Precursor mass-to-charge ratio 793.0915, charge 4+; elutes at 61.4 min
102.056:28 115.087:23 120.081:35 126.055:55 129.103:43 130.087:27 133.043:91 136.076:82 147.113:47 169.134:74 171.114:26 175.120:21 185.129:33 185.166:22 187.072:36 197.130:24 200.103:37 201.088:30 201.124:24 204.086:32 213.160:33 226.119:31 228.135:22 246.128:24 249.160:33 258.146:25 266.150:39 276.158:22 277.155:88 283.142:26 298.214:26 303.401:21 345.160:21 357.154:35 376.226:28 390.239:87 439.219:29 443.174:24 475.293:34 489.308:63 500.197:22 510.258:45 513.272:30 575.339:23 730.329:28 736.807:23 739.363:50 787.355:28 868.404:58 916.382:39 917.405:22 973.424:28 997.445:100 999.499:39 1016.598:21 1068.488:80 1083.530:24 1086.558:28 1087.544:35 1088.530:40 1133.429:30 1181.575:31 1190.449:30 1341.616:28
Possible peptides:
1. APGSSLGC[Carbamidomethyl]GEGC[Carbamidomethyl]GPQGC[Carbamidomethyl]PVC[Carbamidomethyl]LAEETQAYEK - secure
Modified residues: carbamidomethylation on C8, carbamidomethylation on C12, carbamidomethylation on C17 and carbamidomethylation on C20
Matched intensity: 46%
Bonds covered: 17 of 29
Source protein: Mucin-2 (Fcgbp, E9Q9C6)
Taxon: Mus musculus
Neutral mass: 3168.337 Da
Peak assignments:
ion	m/z
imm. E	102.056
y1-H2O	129.103
y1-NH3	130.087
imm. C(cam)	133.043
imm. Y	136.076
y1	147.113
b3	226.119
y2-H2O	258.146
y2	276.158
GPQ internal	283.142
C[Carbamidomethyl]LA internal	345.160
y3	439.219
C[Carbamidomethyl]GPQ internal	443.174
y4	510.258
b6	513.272
b8	730.329
y27⁴⁺	736.807
y6	739.363
b9	787.355
y7	868.404
b10	916.382
y8	997.445
y9	1068.488
b12	1133.429
y10	1181.575
b13	1190.449
y11	1341.616

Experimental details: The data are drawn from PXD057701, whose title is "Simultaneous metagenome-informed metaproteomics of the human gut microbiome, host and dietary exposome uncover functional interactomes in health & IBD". Species listed for the study: Homo sapiens and Mus musculus. The peptides result from digestion with trypsin. Ions fragmented via HCD.